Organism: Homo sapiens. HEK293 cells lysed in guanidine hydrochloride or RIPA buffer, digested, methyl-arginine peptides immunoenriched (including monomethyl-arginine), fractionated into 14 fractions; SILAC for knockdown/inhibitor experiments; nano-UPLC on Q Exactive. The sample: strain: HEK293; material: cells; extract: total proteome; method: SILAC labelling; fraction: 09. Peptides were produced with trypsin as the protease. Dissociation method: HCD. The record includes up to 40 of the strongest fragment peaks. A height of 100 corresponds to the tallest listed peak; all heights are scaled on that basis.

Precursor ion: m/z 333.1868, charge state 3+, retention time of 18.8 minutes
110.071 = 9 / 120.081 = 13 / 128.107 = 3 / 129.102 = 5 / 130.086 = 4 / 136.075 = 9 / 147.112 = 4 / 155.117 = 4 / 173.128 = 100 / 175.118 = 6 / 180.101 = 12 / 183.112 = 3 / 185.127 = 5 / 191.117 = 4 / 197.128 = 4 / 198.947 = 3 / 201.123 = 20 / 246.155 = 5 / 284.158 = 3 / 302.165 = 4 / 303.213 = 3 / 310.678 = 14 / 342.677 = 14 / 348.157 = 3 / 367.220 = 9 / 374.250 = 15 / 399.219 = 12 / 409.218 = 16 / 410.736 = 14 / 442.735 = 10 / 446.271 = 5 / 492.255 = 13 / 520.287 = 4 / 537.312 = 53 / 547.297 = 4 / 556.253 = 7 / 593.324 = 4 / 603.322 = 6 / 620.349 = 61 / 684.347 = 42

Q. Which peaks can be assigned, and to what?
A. 147.112 -> y1 +K, 303.213 -> y2 +R, 374.250 -> y3 +A, 537.312 -> y4 +Y, 684.347 -> y5 +M[Oxidation], 342.677 -> y5++, 399.219 -> y6++ +L, 442.735 -> y7++ +S, 201.123 -> b2 +LS, 129.102 -> y1-H2O, 130.086 -> y1-NH3, 520.287 -> y4-NH3, 620.349 -> y5-CH4SO, 310.678 -> y5-CH4SO++, 367.220 -> y6-CH4SO++, 410.736 -> y7-CH4SO++, 183.112 -> b2-H2O, 173.128 -> a2, 348.157 -> internal-SLM[Oxidation], 136.075 -> imm. Y

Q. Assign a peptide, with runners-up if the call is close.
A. LSLM[Oxidation]YARK (0.99)

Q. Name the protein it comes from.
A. DNA-dependent protein kinase catalytic subunit (PRKDC, P78527), residues 2739 to 2746.

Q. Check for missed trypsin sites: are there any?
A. 1, namely after R7.